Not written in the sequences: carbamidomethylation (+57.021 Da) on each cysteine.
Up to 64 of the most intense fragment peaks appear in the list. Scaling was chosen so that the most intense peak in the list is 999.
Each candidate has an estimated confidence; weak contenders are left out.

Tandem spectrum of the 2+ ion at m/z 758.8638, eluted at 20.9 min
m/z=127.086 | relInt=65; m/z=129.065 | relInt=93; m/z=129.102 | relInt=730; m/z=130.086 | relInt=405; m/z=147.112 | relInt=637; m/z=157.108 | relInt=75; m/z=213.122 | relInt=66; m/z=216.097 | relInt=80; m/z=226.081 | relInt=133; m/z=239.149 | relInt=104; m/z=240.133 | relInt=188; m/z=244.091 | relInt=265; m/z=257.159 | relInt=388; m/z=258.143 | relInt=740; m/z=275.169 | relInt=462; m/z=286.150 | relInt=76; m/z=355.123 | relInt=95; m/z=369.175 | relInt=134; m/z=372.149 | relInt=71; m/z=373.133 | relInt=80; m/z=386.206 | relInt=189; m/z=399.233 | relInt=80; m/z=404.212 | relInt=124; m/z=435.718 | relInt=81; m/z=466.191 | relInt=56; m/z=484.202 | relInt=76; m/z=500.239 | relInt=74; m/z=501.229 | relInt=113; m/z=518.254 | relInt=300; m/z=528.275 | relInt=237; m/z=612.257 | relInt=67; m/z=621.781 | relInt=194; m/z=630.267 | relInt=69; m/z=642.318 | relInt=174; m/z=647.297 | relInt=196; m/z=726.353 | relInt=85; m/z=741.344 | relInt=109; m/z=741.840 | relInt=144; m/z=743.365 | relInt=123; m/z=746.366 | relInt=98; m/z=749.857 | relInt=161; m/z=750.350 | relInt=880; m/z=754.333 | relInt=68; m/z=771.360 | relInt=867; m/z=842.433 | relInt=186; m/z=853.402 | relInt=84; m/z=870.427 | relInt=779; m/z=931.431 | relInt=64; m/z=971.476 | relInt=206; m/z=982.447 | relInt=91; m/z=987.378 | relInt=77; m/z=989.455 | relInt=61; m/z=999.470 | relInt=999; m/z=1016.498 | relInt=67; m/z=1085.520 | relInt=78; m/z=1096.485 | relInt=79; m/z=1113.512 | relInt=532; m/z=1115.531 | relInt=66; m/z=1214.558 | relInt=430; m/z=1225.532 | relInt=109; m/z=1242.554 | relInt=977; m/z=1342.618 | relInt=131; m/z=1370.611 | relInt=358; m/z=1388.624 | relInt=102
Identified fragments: 147.11 = y1, 275.17 = y2, 404.21 = y3, 518.25 = y4, 647.30 = y5, 746.37 = y6, 989.46 = y8, 286.15 = b2, 399.23 = b3, 528.28 = b4, 642.32 = b5, 771.36 = b6, 870.43 = b7, 435.72 = b7++, 999.47 = b8, 500.24 = b8++, 1113.51 = b9, 1242.55 = b10, 621.78 = b10++, 1370.61 = b11, 129.10 = y1-H2O, 130.09 = y1-NH3, 257.16 = y2-H2O, 258.14 = y2-NH3, 386.21 = y3-H2O, 501.23 = y4-NH3, 630.27 = y5-NH3, 1214.56 = y10-NH3, 1342.62 = y11-H2O, 754.33 = b6-NH3, 853.40 = b7-NH3, 982.45 = b8-NH3, 1096.49 = b9-NH3, 1225.53 = b10-NH3, 743.37 = a6, 842.43 = a7, 971.48 = a8, 1085.52 = a9, 749.86 = parent-H2O++, 750.35 = parent-NH3++, 216.10 = internal EN-CO, 226.08 = internal EN-H2O, 244.09 = internal EN, 355.12 = internal ENE-H2O, 372.15 = internal NEQ, 373.13 = internal ENE
Suggested sequence: RELENEVENEQK (prob. 99%)
Chemical formula: C61H101N19O26
Theoretical neutral mass: 1515.7165 Da
Intensity explained: 89%
Backbone bonds with an ion: 10 of 11
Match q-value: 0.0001
Order not shown by the fragments: R1-E2

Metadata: Biological source: Mus musculus. Sample conditions: strain: C57BL/6J; material: quadriceps muscle; extract: multiplexed kinase inhibitor bead enrichment. The digestion used trypsin. The instrument in this experiment was Q Exactive HF; ions were fragmented by HCD.